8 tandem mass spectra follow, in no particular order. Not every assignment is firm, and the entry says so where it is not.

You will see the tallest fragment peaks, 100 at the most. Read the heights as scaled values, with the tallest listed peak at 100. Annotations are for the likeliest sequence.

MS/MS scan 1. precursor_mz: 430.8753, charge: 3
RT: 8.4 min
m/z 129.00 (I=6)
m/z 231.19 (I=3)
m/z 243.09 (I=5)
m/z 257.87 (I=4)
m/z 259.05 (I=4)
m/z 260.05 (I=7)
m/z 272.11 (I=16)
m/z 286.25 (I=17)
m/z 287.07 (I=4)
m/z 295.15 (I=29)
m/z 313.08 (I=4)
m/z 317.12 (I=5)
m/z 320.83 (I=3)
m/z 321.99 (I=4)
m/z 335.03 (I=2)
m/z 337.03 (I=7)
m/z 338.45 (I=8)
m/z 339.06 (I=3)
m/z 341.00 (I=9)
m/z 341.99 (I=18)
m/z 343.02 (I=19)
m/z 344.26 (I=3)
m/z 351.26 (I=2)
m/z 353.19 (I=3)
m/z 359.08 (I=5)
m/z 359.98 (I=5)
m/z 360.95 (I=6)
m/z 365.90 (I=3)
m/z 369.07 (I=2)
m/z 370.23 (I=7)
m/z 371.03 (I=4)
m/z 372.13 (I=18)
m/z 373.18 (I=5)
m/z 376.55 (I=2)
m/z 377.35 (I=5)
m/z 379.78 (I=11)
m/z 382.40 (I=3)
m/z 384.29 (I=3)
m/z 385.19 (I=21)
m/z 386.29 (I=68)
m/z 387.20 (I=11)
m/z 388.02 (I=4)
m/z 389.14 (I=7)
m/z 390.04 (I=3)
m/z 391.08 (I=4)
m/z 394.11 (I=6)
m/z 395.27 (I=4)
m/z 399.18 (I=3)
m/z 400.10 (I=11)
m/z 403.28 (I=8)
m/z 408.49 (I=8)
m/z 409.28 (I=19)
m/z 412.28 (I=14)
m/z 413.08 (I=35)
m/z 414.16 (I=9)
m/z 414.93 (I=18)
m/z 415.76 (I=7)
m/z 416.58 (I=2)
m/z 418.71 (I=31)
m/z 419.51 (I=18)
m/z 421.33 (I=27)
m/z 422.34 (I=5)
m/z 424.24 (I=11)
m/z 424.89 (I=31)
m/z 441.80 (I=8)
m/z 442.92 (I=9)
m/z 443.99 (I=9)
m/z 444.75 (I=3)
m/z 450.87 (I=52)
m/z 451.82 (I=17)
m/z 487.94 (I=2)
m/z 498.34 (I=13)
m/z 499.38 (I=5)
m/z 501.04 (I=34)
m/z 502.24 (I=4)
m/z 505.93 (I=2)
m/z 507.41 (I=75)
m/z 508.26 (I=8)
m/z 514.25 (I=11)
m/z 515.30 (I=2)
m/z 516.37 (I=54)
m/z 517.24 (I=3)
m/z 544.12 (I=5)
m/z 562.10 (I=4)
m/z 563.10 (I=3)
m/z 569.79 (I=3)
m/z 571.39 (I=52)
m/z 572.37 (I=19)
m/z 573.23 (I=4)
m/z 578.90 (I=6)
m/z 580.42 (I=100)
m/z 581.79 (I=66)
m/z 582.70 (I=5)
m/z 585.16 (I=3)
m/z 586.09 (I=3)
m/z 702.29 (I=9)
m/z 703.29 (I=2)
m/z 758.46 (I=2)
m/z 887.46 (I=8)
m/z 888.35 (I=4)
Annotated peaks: 424.89 is p-H2O^3 | 450.87 is b8^2 | 516.37 is y9^2 | 581.79 is y10^2
ID: QMAEQIAQDTR
Reliability: 95%
Elemental formula: C51H87N17O20S; Calculated mass: 1289.6034 Da; Cleavages seen: 3 of 10; From protein: Gamma-tubulin complex component 6 (Tubgcp6, G5E8P0); Taxon: Mus musculus; Measured neutral mass: 1289.604 Da; Order taken from the database: A3-Q8, D9-R11

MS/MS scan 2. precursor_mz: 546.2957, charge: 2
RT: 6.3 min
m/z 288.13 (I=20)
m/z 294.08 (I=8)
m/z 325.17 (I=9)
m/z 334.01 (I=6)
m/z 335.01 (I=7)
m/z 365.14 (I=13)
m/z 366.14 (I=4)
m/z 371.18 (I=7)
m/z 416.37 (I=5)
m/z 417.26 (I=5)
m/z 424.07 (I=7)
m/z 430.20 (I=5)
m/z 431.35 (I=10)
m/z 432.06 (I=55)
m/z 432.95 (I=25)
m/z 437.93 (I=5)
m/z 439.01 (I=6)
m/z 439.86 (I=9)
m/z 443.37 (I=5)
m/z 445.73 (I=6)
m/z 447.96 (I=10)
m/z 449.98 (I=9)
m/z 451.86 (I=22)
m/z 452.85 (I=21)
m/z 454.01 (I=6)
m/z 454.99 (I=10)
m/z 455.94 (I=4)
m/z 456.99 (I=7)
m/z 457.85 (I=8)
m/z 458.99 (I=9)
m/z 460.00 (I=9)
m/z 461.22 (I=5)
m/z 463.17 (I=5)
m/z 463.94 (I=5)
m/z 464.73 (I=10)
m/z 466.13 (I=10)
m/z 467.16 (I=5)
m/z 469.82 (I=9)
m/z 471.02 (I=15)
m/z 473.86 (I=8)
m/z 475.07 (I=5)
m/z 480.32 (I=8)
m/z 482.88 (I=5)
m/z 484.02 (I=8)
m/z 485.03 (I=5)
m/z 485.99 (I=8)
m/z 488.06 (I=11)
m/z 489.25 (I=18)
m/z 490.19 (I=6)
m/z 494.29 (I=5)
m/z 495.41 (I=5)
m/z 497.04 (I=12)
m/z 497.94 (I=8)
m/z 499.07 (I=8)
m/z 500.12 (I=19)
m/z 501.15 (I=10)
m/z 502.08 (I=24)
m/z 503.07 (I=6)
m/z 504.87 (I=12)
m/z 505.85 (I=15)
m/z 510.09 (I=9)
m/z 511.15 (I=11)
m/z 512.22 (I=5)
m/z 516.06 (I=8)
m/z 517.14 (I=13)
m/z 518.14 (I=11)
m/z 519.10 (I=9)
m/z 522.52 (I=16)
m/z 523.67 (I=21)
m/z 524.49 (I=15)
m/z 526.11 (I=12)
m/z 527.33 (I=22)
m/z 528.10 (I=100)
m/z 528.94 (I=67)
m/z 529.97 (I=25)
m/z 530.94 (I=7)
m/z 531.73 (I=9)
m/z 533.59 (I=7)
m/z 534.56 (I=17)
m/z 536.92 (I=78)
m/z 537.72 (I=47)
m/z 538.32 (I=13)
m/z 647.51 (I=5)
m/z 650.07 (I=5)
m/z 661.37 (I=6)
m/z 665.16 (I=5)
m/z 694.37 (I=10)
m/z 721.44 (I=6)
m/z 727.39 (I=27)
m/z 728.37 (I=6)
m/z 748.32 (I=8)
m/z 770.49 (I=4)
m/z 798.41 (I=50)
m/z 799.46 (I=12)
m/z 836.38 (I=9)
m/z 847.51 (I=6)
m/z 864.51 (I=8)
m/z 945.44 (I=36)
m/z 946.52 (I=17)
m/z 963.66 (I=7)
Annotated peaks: 294.08 is y2 | 365.14 is y3 | 366.14 is y3 isotope | 371.18 is b3 | 494.29 is y4 | 536.92 is p-H2O^2 | 721.44 is y6 | 727.39 is b6 | 728.37 is b6 isotope | 798.41 is b7 | 799.46 is b7 isotope | 836.38 is y7 | 945.44 is b8 | 946.52 is b8 isotope
ID: VRDINEAFK
Reliability: 99%
Elemental formula: C48H78N14O15; Calculated mass: 1090.5771 Da; Cleavages seen: 6 of 8; Measured neutral mass: 1090.577 Da; Order taken from the database: V1-R2, I4-N5

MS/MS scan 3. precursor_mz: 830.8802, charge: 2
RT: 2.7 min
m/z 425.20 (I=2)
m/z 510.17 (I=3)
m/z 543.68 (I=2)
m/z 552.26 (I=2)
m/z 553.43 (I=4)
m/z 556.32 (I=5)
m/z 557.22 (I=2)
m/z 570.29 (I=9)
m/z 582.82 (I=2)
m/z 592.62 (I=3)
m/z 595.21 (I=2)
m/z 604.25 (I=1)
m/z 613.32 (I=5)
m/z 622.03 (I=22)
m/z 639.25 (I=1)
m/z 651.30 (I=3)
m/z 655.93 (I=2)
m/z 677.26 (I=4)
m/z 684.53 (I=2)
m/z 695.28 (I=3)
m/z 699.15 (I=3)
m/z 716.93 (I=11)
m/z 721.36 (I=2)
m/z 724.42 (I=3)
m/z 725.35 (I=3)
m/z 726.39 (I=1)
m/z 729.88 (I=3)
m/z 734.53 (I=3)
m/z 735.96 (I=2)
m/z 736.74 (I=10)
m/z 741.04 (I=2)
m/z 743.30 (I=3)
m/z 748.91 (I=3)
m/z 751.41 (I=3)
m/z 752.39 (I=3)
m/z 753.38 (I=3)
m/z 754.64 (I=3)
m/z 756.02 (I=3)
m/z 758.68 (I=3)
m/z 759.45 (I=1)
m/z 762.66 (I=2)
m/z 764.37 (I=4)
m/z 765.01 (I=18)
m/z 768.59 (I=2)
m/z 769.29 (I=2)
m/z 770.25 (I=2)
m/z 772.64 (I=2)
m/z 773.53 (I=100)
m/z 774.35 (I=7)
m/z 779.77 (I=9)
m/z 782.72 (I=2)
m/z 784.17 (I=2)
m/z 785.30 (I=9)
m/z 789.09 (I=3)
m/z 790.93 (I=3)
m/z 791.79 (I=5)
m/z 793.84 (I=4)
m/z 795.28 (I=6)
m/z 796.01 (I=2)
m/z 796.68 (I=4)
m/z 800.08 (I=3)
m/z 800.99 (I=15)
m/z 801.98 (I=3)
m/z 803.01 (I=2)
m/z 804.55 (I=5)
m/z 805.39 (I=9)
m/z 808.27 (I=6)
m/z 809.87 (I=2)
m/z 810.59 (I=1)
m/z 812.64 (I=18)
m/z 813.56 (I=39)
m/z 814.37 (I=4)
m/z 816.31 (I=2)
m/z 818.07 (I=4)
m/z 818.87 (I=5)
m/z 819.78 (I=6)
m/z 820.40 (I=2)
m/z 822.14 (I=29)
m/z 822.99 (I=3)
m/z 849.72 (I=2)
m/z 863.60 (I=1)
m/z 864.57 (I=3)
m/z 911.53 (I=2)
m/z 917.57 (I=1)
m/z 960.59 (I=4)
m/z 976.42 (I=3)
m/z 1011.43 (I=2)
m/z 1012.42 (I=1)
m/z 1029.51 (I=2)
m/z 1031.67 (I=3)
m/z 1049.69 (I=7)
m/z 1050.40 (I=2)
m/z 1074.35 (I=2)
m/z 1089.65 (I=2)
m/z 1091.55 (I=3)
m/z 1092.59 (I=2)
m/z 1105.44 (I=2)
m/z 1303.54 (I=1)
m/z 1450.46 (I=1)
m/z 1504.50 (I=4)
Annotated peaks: 556.32 is b5 | 557.22 is b5 isotope | 570.29 is y6 | 613.32 is b6 | 622.03 is y13^2 | 773.53 is y16^2 | 822.14 is p-H2O^2 | 960.59 is y10-NH3 | 1031.67 is y11-NH3 | 1091.55 is b11 | 1092.59 is b11 isotope
ID: DSSEHGAGGHRPGGPSR
Reliability: 99%
Elemental formula: C65H101N27O25; Calculated mass: 1659.7462 Da; Cleavages seen: 5 of 16; From protein: Segment polarity protein dishevelled homolog DVL-2 (Dvl2, Q60838); Taxon: Mus musculus; Measured neutral mass: 1659.746 Da; Order taken from the database: S2-E4, A7-R11, P12-R17

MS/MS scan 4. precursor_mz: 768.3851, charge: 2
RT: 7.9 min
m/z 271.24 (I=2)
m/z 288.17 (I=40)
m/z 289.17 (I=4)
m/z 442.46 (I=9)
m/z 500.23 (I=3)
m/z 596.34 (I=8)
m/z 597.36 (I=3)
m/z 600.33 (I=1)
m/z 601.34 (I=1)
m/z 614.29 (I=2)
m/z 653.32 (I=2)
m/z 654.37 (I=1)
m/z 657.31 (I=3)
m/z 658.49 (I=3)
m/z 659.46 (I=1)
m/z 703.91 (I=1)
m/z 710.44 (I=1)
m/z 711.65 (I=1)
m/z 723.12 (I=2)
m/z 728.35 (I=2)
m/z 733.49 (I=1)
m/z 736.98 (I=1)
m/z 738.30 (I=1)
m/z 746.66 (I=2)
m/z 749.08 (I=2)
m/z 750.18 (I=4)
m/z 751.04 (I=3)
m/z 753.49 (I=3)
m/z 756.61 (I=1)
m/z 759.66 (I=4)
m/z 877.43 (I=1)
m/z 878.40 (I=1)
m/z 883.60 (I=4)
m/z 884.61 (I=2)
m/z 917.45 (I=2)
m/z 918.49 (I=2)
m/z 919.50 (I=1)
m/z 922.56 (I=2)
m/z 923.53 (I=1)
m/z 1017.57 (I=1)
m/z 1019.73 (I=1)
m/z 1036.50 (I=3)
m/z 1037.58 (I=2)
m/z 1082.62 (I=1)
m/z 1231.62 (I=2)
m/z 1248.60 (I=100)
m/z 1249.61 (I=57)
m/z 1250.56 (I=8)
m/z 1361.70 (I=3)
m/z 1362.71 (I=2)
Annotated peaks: 271.24 is y2-NH3 | 288.17 is y2 | 442.46 is y7^2 | 500.23 is y4 | 596.34 is y5-H2O | 653.32 is b5 | 654.37 is b5 isotope | 753.49 is y6-NH3 | 759.66 is p-H2O^2 | 883.60 is y7 | 884.61 is y7 isotope | 1036.50 is b8 | 1037.58 is b8 isotope | 1231.62 is b10-NH3 | 1248.60 is b10 | 1249.61 is b10 isotope | 1361.70 is b11 | 1362.71 is b11 isotope
ID: IYC(cam)TDLRNPDIR
Reliability: 99%
Elemental formula: C65H106N20O21S; Calculated mass: 1534.7562 Da; Cleavages seen: 4 of 11; From protein: WD repeat-containing protein 48 (Wdr48, Q8BH57); Taxon: Mus musculus; Measured neutral mass: 1534.756 Da; Order taken from the database: I1-D5, L6-N8, P9-D10

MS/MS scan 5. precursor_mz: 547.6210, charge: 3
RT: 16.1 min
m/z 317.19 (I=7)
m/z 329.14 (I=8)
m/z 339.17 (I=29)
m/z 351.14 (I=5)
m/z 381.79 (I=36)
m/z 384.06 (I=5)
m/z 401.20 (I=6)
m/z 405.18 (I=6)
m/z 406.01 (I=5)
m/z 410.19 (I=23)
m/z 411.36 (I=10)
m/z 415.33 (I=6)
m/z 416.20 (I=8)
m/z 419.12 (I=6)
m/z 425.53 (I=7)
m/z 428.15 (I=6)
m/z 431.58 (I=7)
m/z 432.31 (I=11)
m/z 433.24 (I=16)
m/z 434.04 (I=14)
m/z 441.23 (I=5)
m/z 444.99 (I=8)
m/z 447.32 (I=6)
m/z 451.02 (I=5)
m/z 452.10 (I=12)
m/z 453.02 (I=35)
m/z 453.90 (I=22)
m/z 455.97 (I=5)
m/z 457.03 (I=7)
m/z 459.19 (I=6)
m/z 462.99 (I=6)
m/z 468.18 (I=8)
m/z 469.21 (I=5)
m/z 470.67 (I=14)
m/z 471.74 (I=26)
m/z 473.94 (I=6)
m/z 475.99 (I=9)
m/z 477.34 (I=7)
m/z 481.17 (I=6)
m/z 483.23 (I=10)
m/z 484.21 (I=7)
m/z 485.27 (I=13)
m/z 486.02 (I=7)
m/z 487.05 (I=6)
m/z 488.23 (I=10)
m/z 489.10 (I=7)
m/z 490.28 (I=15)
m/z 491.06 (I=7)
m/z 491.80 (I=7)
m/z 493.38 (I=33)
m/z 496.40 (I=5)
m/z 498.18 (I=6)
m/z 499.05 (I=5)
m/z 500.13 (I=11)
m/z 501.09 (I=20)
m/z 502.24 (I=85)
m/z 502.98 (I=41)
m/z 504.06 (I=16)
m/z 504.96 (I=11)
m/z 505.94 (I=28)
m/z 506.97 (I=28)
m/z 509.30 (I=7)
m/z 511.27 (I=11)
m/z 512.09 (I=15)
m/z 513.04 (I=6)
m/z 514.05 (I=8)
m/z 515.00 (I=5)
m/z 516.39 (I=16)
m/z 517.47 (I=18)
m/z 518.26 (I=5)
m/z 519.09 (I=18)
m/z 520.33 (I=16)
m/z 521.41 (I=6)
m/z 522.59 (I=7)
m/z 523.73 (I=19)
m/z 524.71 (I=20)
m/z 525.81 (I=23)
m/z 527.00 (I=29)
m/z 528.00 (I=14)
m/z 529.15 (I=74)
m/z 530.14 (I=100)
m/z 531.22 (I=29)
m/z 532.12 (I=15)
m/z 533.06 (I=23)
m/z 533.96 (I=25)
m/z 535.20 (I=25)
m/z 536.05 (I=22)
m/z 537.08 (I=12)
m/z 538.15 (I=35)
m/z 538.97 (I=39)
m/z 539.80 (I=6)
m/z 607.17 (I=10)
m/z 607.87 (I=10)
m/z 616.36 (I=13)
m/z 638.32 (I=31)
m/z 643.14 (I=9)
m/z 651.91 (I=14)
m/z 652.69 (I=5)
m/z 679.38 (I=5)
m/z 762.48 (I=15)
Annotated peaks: 339.17 is b3 | 381.79 is y6^2 | 405.18 is y3 | 410.19 is b4 | 502.24 is y9^2 | 616.36 is y11^2 | 638.32 is b6 | 651.91 is y12^2 | 762.48 is y6
ID: (pyro)-QVQAEVPGSPIFVMR
Reliability: 95%
Elemental formula: C74H117N19O21S; Calculated mass: 1639.8392 Da; Cleavages seen: 5 of 14; From protein: Acetyl-CoA carboxylase 1 (Acaca, Q5SWU9); Taxon: Mus musculus; Measured neutral mass: 1639.841 Da; Order taken from the database: Q1-Q3, E5-V6, P7-S9, P10-F12, V13-R15

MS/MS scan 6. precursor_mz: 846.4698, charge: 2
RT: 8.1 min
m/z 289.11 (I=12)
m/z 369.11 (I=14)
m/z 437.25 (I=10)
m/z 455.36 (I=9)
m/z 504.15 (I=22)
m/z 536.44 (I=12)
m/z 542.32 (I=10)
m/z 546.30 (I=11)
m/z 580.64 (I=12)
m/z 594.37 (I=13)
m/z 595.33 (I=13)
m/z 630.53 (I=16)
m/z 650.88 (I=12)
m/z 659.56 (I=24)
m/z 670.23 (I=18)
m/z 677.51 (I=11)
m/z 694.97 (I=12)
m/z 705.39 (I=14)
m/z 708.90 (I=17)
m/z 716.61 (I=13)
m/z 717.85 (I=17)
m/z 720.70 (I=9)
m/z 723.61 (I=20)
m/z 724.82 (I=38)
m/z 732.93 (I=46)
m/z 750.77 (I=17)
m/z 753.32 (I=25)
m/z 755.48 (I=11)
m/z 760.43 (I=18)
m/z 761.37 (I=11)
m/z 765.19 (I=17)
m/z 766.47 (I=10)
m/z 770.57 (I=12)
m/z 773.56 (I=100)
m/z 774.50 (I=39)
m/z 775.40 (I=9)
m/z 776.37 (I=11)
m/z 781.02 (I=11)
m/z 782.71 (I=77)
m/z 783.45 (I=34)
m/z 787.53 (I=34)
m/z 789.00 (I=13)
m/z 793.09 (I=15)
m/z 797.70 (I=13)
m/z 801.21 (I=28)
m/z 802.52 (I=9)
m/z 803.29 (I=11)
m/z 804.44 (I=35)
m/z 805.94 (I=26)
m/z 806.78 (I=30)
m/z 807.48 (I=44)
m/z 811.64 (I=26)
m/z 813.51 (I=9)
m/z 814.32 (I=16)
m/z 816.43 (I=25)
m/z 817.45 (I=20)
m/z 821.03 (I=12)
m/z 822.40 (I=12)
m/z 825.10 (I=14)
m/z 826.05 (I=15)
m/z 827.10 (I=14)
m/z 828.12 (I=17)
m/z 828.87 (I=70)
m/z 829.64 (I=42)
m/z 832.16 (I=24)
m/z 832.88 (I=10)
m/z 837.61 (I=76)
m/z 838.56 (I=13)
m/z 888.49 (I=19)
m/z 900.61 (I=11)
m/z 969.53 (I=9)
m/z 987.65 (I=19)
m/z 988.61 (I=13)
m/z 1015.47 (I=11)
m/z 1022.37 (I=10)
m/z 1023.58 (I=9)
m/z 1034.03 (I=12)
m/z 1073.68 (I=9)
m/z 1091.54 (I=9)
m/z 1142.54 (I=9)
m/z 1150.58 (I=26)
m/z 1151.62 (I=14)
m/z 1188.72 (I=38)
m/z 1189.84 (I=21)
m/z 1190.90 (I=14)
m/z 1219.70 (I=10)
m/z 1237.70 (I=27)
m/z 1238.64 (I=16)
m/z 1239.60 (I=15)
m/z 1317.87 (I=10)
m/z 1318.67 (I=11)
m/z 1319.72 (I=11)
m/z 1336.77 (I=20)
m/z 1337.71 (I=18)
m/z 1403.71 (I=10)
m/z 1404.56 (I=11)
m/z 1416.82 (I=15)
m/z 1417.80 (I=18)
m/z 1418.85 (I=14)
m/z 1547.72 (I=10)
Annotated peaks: 437.25 is b4-H2O | 455.36 is b4 | 504.15 is y4 | 542.32 is b5 | 705.39 is b6 | 732.93 is y12^2 | 773.56 is b13^2 or y13-H2O^2 | 782.71 is y13^2 | 804.44 is b7 | 837.61 is p-H2O^2 | 888.49 is y7 | 969.53 is y8-H2O | 987.65 is y8 | 988.61 is y8 isotope | 1073.68 is b9 | 1150.58 is y9 | 1151.62 is y9 isotope | 1188.72 is b10 | 1189.84 is b10 isotope | 1237.70 is y10 | 1238.64 is y10 isotope | 1317.87 is b11 | 1336.77 is y11 | 1337.71 is y11 isotope | 1416.82 is b12
ID: KVQVSYVIRDEVEK
Reliability: 99%
Elemental formula: C75H126N20O24; Calculated mass: 1690.9254 Da; Cleavages seen: 11 of 13; From protein: WD repeat-containing protein 48 (Wdr48, Q8BH57); Taxon: Mus musculus; Measured neutral mass: 1690.925 Da; Order taken from the database: I8-R9, E13-K14

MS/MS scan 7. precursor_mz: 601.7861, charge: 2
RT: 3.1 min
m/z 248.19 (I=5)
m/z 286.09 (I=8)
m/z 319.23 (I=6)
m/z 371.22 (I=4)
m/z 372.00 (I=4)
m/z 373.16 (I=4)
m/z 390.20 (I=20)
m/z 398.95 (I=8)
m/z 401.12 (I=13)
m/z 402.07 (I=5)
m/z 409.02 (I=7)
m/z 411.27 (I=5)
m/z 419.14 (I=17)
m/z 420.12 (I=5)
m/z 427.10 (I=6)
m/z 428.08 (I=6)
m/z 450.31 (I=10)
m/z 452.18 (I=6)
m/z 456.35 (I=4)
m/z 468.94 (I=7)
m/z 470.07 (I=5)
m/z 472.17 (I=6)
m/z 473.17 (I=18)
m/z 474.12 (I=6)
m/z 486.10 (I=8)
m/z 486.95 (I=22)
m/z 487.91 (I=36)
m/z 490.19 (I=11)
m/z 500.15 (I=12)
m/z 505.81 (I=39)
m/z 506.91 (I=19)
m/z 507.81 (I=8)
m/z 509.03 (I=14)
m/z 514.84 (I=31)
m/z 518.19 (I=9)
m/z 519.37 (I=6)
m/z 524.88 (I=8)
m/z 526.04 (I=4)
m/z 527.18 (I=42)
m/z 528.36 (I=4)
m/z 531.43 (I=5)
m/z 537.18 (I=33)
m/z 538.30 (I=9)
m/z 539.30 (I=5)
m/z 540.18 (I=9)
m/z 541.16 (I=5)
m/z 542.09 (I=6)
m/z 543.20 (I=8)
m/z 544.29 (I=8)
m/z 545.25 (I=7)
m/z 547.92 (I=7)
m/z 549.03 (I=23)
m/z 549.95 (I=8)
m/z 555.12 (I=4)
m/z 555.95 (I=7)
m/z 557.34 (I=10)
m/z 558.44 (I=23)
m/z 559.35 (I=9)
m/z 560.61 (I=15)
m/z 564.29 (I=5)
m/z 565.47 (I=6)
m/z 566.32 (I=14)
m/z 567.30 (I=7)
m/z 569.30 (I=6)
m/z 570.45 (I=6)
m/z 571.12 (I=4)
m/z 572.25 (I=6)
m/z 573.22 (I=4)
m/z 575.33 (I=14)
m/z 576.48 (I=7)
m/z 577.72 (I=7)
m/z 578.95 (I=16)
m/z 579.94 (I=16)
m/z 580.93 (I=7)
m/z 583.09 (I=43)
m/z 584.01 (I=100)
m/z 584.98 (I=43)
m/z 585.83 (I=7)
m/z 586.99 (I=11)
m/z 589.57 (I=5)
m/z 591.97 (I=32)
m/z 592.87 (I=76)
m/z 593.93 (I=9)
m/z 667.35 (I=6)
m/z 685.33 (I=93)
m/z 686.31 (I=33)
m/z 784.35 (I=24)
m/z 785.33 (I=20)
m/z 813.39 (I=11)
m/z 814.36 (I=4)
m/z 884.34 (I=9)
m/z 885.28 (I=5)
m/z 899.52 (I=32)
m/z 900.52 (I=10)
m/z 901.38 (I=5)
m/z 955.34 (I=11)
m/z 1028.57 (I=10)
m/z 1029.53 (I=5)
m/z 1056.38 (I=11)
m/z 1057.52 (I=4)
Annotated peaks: 248.19 is y2 | 286.09 is b3-H2O | 319.23 is y3 | 390.20 is y4 | 401.12 is b4-H2O | 402.07 is b4-H2O isotope | 419.14 is b4 | 420.12 is b4 isotope | 450.31 is y9^2 | 490.19 is a5 | 500.15 is b5-H2O | 514.84 is y10^2 | 518.19 is b5 | 527.18 is y5 | 528.36 is y5 isotope | 558.44 is y11^2 | 592.87 is p-H2O^2 | 667.35 is y7-H2O | 685.33 is y7 | 686.31 is y7 isotope | 784.35 is y8 | 813.39 is b8 | 814.36 is b8 isotope | 884.34 is b9 | 885.28 is b9 isotope | 899.52 is y9 | 900.52 is y9 isotope | 955.34 is b10 | 1028.57 is y10 | 1029.53 is y10 isotope | 1056.38 is b11 | 1057.52 is b11 isotope
ID: SSEDVSAHAATK
Reliability: 99%
Elemental formula: C48H79N15O21; Calculated mass: 1201.5575 Da; Cleavages seen: 10 of 11; From protein: SH2B adapter protein 2 (Sh2b2, Q9JID9); Taxon: Mus musculus; Measured neutral mass: 1201.558 Da; Order taken from the database: S6-A7

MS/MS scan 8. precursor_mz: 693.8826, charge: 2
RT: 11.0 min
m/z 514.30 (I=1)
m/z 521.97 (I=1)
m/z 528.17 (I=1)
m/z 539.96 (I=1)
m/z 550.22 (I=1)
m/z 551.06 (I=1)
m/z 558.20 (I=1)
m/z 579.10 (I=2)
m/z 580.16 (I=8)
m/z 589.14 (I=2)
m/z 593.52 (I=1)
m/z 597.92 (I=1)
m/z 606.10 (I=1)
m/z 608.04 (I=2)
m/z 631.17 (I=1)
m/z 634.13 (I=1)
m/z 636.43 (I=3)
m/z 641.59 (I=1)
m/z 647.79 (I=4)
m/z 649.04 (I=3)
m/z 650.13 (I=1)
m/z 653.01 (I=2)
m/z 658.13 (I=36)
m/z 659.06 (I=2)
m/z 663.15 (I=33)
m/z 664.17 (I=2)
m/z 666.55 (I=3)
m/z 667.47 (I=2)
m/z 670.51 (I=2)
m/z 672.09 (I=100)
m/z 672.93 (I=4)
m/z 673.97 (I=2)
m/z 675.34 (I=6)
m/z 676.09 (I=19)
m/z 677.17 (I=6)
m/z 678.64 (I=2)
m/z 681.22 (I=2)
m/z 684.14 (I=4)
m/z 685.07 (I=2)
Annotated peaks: none made
ID: unknown
Measured neutral mass: 1385.751 Da

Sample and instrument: The sample comes from Mus musculus. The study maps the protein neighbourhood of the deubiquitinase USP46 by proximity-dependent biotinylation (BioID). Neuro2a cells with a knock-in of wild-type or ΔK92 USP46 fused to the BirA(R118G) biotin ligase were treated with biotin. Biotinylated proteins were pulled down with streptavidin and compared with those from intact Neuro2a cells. The proteins had been digested by trypsin. Fragment masses are of low resolution, good to about 0.5 m/z.